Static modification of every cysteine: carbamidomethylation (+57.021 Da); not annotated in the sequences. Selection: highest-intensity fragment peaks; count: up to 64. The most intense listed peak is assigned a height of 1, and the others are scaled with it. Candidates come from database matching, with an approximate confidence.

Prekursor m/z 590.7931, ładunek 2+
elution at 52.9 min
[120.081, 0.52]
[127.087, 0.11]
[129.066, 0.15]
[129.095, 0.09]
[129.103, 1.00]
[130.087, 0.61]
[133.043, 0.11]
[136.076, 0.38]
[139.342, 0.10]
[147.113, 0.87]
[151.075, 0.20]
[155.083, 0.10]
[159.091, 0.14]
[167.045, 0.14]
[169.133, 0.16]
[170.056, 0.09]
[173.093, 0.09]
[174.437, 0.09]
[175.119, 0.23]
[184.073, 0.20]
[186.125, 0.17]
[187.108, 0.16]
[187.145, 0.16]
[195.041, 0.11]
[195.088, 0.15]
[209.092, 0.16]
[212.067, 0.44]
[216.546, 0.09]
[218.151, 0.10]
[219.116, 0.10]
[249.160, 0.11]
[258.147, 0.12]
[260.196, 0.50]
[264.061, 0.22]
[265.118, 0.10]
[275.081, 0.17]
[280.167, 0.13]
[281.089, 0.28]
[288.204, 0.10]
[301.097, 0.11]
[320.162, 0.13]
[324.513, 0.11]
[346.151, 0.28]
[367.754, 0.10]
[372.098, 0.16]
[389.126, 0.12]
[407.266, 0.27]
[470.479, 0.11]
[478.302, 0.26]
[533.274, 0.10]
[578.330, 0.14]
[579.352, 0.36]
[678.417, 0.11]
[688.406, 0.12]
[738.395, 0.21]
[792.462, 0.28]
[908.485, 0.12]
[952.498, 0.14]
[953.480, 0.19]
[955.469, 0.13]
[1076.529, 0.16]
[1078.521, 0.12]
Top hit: NNCNVTAFIK [very high, 99%]
Modifications: only the fixed ones | Formula: C50H81N15O16S | Mass error: +0.8 ppm | Intensity explained: 47% | Cleavages seen: 8 of 9 | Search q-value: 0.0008 | Observed mass: 1179.572 Da | Residues the ladder does not order: none
Ions assigned: {"120.081": "imm F", "129.103": "y1-18", "130.087": "y1-17", "133.043": "imm C(cam)", "147.113": "y1", "212.067": "b2-17", "260.196": "y2", "320.162": "internal-TAF", "372.098": "b3-17", "389.126": "b3", "407.266": "y3", "478.302": "y4", "579.352": "y5", "678.417": "y6", "792.462": "y7", "952.498": "y8"}

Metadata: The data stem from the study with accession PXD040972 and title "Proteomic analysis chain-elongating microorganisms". The sample: organism: Clostridium kluyveri-dominated enrichment culture; material: cell pellet; medium: mineral medium. Proteins were subjected to digestion with trypsin. Instrument used: Q Exactive. Fragmentation used: HCD.